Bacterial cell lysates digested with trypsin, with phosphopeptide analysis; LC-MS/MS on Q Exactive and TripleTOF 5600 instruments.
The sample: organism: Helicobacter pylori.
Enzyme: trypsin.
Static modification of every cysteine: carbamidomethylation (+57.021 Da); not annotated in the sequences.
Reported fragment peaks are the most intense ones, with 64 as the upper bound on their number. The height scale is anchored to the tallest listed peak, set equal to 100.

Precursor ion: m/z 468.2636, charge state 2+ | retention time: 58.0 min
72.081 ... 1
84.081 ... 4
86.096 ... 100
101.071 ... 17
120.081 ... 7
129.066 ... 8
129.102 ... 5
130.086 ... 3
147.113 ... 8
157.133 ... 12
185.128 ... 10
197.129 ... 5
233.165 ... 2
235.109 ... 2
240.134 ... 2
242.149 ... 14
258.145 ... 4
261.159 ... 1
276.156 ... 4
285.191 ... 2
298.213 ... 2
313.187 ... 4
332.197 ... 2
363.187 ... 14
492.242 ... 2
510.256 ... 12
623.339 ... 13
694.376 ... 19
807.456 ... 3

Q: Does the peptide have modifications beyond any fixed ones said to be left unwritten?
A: Nope.

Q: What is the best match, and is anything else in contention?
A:
1. GALALFSEK | firm

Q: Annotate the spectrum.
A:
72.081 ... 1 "?"
84.081 ... 4 "Imm-K-NH3"
86.096 ... 100 "Imm-L/I"
101.071 ... 17 "a_2"
120.081 ... 7 "Imm-F"
129.066 ... 8 "b_2"
129.102 ... 5 "y_1-H2O"
130.086 ... 3 "y_1-NH3"
147.113 ... 8 "y_1"
157.133 ... 12 "int(AL-CO)"
185.128 ... 10 "int(AL)"
197.129 ... 5 "?"
233.165 ... 2 "int(LF-CO)"
235.109 ... 2 "int(FS)"
240.134 ... 2 "?"
242.149 ... 14 "b_3"
258.145 ... 4 "y_2-H2O"
261.159 ... 1 "int(LF)"
276.156 ... 4 "y_2"
285.191 ... 2 "a_4"
298.213 ... 2 "int(LAL)"
313.187 ... 4 "b_4"
332.197 ... 2 "int(ALF)"
363.187 ... 14 "y_3"
492.242 ... 2 "y_4-H2O"
510.256 ... 12 "y_4"
623.339 ... 13 "y_5"
694.376 ... 19 "y_6"
807.456 ... 3 "y_7"